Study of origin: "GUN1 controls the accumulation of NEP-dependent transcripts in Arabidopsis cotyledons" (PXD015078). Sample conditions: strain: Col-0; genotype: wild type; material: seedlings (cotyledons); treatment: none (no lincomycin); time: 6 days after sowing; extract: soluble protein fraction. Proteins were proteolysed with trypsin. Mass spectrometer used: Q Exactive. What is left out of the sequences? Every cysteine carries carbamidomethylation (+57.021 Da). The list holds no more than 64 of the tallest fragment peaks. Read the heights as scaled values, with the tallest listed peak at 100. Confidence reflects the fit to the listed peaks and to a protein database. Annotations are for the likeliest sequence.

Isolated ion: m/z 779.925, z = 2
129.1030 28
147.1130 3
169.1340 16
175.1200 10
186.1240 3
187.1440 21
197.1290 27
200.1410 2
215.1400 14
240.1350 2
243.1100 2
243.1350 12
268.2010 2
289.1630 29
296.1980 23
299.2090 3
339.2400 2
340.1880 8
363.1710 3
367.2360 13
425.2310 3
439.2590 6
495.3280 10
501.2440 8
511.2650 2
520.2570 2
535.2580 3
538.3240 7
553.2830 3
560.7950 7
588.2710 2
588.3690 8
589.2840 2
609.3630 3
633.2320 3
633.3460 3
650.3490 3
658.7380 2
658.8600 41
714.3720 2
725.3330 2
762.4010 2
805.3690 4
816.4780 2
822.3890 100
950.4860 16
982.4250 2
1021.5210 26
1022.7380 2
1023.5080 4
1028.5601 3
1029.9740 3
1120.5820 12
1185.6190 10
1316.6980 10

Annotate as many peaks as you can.
internal-PV-CO 169.1340; y_1 175.1200; internal-PV 197.1290; internal-AK 200.1410; a_2 215.1400; b_2 243.1350; y_2 289.1630; internal-PVV 296.1980; internal-VAK 299.2090; b_3 340.1880; internal-PVVA 367.2360; b_4 439.2590; internal-PVVAK 495.3280; y_4 501.2440; y_9^2 511.2650; b_5 538.3240; y_10^2 560.7950; y_5 588.2710; b_6 609.3630; y_12-NH3^2 650.3490; y_12^2 658.8600; y_13-H2O^2 714.3720; y_6 725.3330; y_7-NH3 805.3690; y_7 822.3890; y_8 950.4860; y_9 1021.5210; y_10 1120.5820; y_12 1316.6980

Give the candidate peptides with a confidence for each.
#1 LEPVVAKPHSPDNR [firm, 99%]

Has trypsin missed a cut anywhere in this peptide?
Zero.

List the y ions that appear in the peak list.
y1, y2, y4, y5, y6, y7, y8, y9, y10 and y12.